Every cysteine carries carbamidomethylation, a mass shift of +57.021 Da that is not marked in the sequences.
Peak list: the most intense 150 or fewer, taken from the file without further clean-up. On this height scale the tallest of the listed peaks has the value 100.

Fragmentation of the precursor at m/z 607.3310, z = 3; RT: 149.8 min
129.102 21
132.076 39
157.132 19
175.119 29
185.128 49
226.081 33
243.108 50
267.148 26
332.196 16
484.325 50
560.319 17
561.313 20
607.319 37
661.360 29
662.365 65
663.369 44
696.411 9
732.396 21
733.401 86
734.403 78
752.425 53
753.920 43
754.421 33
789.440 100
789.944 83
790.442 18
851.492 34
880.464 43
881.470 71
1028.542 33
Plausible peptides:
- NQADLDALKVHMPVIR (uncertain, 45%)
- NQADIDALKVHMPVIR (uncertain, 45%)
Marked peaks, taking the likeliest candidate: 175.119 [y1], 484.325 [y4], 752.425 [y6], 851.492 [y7], 696.411 [y12^2+], 753.920 [y13^2+], 789.440 [y14^2+], 243.108 [b2], 226.081 [b2-17], 157.132 [internal AL-28], 185.128 [internal AL], 754.421 [y13^2+ M+1], 789.944 [y14^2+ M+1], 790.442 [y14^2+ M+2]

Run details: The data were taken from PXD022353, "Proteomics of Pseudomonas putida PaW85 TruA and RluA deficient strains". The sample is from Pseudomonas putida KT2440. Recorded for this sample: strain: PaW85 (KT2440 isogenic); material: whole cells; genotype: rluA deletion; medium: M9 glucose + casamino acids; time: mid-log phase. The sample was digested using trypsin. The experiment used LTQ Orbitrap XL as its mass spectrometer.